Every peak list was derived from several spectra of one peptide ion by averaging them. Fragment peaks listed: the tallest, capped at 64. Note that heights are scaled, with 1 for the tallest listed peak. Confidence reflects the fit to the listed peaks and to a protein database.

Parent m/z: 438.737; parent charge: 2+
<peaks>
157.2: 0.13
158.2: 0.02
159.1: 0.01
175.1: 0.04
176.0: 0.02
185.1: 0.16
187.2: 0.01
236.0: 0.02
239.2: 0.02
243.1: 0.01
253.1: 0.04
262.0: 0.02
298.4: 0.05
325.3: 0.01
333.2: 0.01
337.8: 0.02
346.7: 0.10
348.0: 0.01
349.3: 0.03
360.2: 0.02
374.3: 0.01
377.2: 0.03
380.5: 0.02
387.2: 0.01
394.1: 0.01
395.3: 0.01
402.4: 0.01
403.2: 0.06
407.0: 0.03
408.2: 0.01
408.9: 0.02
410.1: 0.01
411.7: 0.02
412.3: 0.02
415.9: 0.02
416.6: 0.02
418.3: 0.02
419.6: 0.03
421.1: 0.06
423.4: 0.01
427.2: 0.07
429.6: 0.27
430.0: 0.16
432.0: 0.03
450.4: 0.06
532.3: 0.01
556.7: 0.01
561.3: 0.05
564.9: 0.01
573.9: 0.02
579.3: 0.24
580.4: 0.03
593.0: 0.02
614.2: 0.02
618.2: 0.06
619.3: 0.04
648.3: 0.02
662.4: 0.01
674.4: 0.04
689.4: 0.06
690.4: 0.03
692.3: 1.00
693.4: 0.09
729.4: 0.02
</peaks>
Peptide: ALLETSDK (confidence 99%)
PTMs: none | Chemical formula: C37H65N9O15 | Protein: Probable DNA-directed RNA polymerase I subunit RPA2 (rpa2, Q9P7X8) | Residues: 258-265 | Residues the ladder does not order: A1-L2, S6-K8
Ion assignments: 157.2 a2, 185.1 b2, 298.4 b3, 346.7 y6(2+), 349.3 y3, 427.2 b4, 429.6 p-H2O(2+), 450.4 y4, 561.3 y5-H2O, 579.3 y5, 580.4 y5 13C, 674.4 y6-H2O, 692.3 y6, 693.4 y6 13C

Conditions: The analysed material came from Schizosaccharomyces pombe. Fragmentation mode: CID. Fragment m/z values are accurate only to about 0.5.